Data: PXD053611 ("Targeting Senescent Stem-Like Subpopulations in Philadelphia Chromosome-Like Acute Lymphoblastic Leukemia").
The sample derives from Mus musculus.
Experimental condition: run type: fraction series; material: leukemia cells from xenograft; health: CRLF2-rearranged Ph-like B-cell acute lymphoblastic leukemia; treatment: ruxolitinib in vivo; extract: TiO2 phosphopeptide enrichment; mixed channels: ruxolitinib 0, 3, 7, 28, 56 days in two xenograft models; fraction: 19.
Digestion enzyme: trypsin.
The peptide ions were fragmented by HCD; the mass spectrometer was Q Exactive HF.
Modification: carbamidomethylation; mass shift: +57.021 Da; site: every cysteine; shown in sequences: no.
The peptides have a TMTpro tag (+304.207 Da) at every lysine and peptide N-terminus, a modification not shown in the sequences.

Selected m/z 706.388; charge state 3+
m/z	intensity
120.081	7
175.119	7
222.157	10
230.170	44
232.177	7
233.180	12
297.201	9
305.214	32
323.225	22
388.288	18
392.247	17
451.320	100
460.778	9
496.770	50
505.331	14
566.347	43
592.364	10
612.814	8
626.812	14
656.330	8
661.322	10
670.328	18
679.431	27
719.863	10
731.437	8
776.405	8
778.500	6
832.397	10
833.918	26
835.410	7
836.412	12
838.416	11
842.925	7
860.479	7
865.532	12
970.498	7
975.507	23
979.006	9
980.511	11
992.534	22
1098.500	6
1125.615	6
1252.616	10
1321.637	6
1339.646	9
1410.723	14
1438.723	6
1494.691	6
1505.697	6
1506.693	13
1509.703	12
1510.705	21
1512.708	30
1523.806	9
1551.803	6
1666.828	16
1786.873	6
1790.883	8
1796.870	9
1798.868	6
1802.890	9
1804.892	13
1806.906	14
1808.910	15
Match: SLSREDMESVLDK (0.99)
PTMs: only the fixed ones | Calculated monoisotopic mass: 2116.1331 Da | Explained intensity: 57% | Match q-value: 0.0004 | Protein match: Signal recognition particle receptor subunit alpha (Srpra, Q9DBG7) | Position in protein: 330-342 | Observed mass: 2116.142 Da
Identified fragments: 305.214: whole tag | 392.247: b1 | 451.320: y1 | 496.770: b6++ | 505.331: b2 | 566.347: y2 | 592.364: b3 | 626.812: b8++ | 661.322: b9-H2O++ | 670.328: b9++ | 679.431: y3 | 719.863: b10++ | 731.437: b4-NH3 | 776.405: b11++ | 778.500: y4 | 833.918: b12++ | 860.479: b5-NH3 | 865.532: y5 | 975.507: b6-NH3 | 992.534: b6 | 1125.615: y7 | 1252.616: b8 | 1321.637: b9-H2O | 1339.646: b9 | 1410.723: a10 | 1438.723: b10 | 1523.806: a11 | 1551.803: b11 | 1666.828: b12